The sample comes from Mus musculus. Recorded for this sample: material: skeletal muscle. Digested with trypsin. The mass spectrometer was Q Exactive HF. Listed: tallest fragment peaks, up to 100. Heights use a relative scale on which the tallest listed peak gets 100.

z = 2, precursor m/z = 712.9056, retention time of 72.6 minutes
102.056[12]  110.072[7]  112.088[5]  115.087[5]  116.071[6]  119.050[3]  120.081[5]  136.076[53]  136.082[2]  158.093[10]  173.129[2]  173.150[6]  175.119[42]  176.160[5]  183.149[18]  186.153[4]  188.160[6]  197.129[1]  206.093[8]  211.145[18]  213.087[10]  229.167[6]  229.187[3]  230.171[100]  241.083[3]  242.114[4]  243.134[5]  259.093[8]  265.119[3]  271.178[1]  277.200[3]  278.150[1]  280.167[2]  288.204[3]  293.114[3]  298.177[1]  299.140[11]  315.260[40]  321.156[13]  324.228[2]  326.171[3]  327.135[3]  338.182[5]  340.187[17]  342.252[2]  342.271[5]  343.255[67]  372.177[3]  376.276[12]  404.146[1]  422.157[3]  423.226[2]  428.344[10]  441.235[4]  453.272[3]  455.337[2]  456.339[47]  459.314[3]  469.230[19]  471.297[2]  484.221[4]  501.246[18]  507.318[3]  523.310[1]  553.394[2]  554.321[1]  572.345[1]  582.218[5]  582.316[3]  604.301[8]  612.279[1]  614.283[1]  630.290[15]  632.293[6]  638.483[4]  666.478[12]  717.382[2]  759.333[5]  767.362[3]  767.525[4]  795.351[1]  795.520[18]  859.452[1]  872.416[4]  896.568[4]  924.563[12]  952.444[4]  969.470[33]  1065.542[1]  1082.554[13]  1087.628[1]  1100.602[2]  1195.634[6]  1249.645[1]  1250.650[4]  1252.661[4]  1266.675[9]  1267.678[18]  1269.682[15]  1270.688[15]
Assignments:
175.119 y(1) +R
338.182 y(2) +Y
501.246 y(3) +Y
630.290 y(4) +E
759.333 y(5) +E
872.416 y(6) +L
969.470 y(7) +P
1082.554 y(8) +L
343.255 b(1) +(+229.16)-L
456.339 b(2) +L
553.394 b(3) +P
666.478 b(4) +L
795.520 b(5) +E
924.563 b(6) +E
1087.628 b(7) +Y
158.093 y(1)-NH3
321.156 y(2)-NH3
484.221 y(3)-NH3
612.279 y(4)-H2O
952.444 y(7)-NH3
315.260 a(1)
428.344 a(2)
638.483 a(4)
767.525 a(5)
896.568 a(6)
183.149 LP-CO internal
211.145 LP internal
241.083 EE-H2O internal
243.134 LE internal
259.093 EE internal
265.119 EY-CO internal
293.114 EY internal
299.140 YY-CO internal
324.228 LPL internal
327.135 YY internal
340.187 PLE internal
372.177 LEE internal
404.146 EEY-H2O internal
422.157 EEY internal
453.272 LPLE internal
469.230 PLEE internal
632.293 PLEEY internal
102.056 imm. E
112.088 imm. R-NH3
136.076 imm. Y
230.171 intact tag
Possible sequences:
1. (+229.16)-LLPLEEYYR (prob. 99%)
Molecular formula: C65[13C]4H106N13[15N]O18 | Error: +3.7 ppm | Species: Mus musculus | Stretches of unproven order: none